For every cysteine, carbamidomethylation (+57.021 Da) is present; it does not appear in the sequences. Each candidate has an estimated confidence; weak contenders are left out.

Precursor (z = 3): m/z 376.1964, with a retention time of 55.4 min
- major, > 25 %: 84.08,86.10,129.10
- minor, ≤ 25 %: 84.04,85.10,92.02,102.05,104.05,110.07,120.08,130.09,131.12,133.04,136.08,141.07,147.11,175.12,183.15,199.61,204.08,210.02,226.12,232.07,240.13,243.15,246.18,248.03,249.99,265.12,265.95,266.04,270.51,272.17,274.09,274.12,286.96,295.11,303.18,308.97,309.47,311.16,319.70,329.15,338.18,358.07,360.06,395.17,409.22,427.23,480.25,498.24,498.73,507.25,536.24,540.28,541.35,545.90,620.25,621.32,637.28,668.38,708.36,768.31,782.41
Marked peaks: 147.11 [y1], 246.18 [y2], 540.28 [y4], 668.38 [y5], 782.41 [y6], 427.23 [y7++], 507.25 [y8++], 274.12 [b2], 129.10 [y1-H2O], 130.09 [y1-NH3], 498.73 [y8-NH3++], 204.08 [int CA-CO], 232.07 [int CA], 243.15 [int NK], 295.11 [int YM], 84.08 [Imm-K-NH3], 86.10 [Imm-L/I], 104.05 [Imm-M], 133.04 [Imm-C(cam)], 136.08 [Imm-Y]
Putative peptide: ICANKYMVK
Chance of being right: 99%
Mods: only the fixed ones
Chemical formula: C49H83N13O13S2
Theoretical neutral mass: 1125.5675 Da
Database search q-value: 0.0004
Precursor neutral mass: 1125.567 Da

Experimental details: Species listed for the study: Homo sapiens and Mus musculus. The protease used was trypsin. Acquired on Q Exactive.